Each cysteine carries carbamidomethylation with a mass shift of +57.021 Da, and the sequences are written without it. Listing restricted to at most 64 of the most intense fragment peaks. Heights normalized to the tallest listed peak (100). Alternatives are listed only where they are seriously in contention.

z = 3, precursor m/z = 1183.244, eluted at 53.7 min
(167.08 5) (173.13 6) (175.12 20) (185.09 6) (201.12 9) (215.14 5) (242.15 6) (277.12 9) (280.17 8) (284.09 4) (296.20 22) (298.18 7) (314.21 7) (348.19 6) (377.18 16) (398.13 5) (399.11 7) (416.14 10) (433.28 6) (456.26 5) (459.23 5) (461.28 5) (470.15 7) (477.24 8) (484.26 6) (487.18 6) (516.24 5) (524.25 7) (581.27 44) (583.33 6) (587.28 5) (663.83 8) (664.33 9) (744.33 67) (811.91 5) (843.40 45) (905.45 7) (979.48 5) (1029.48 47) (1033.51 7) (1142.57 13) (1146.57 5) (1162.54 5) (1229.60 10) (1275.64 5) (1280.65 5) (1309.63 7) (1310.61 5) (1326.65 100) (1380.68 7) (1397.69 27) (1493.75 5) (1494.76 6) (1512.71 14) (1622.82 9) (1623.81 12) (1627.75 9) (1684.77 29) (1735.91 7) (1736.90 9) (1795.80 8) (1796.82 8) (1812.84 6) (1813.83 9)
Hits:
* ISLFEGANFKGN[+0.9840]TIEIQGDDAPSLWVYGFSDR | 70%
* ISLFEGAN[+0.9840]FKGNTIEIQGDDAPSLWVYGFSDR | 15%
These differ only in where the modification sits.
Source protein: Beta-crystallin B1 (CRYBB1, P53674); Protein's organism: Homo sapiens
Fragment annotation (top candidate): 175.12 is y1, 377.18 is y3, 524.25 is y4, 581.27 is y5, 744.33 is y6, 843.40 is y7, 1029.48 is y8, 1142.57 is y9, 1229.60 is y10, 1326.65 is y11, 663.83 is y11^2+, 1397.69 is y12, 1512.71 is y13, 1627.75 is y14, 1684.77 is y15, 1812.84 is y16, 201.12 is b2, 314.21 is b3, 461.28 is b4, 979.48 is b9, 1380.68 is b13, 1622.82 is b15, 811.91 is b15^2+, 1309.63 is y11-NH3, 1795.80 is y16-NH3, 296.20 is b3-H2O, 173.13 is a2, 433.28 is a4, 167.08 is int. PS-H2O, 185.09 is int. PS, 215.14 is int. TI, 242.15 is int. IQ, 277.12 is int. FE, 280.17 is int. PSL-H2O, 298.18 is int. PSL, 348.19 is int. SLF, 416.14 is int. QGDD, 477.24 is int. SLFE, 484.26 is int. PSLW, 664.33 is y11^2+ 13C, 1623.81 is b15 13C, 1813.83 is y16 13C

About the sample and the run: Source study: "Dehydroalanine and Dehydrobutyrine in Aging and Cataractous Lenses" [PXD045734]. The sample originates from Homo sapiens. Sample details: material: lens fiber cells; extract: urea-insoluble fraction; lens region: inner nucleus. Proteins were subjected to digestion with trypsin. MS/MS on Q Exactive, fragmentation by HCD.